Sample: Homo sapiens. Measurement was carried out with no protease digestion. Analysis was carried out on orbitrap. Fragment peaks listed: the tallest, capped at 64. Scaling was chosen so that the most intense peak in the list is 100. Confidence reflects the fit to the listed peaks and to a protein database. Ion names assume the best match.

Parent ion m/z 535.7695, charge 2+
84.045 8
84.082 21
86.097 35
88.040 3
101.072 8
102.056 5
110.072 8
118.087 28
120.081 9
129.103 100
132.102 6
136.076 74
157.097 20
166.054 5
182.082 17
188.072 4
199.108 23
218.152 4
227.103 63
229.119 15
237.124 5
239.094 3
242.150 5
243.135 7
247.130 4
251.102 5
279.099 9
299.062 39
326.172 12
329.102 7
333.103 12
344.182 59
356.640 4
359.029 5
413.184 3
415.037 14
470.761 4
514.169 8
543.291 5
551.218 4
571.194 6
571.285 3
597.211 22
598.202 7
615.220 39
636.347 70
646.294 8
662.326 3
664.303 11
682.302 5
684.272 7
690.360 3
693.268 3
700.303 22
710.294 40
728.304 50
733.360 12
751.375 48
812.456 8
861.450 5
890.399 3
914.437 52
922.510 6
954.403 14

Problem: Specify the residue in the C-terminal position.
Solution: Tyrosine [Y].

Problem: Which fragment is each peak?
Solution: 129.103 = a2+, 136.076 = imm(Y), 636.347 = y5+, 914.437 = y7+, 751.375 = y6+, 157.097 = b2+, 182.082 = y1+, 733.360 = y6-H2O+, 101.072 = imm(Q), 84.045 = imm(Q-NH3), 88.040 = imm(D), 690.360 = b6+

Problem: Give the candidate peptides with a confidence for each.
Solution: GVYDVRQAY [high]

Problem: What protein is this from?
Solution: Nucleolar pre-ribosomal-associated protein 1 (URB1, O60287), residues 190 to 198.

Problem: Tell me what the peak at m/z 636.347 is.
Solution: m/z 636.347, ion y5+, the last 5 residues (VRQAY), charge 1+.

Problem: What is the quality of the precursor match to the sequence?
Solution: The computed m/z is 535.7669; the error is therefore +4.8 ppm.

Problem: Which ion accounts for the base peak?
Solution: m/z 129.103: a2+, the first 2 residues (GV), charge 1+, minus CO.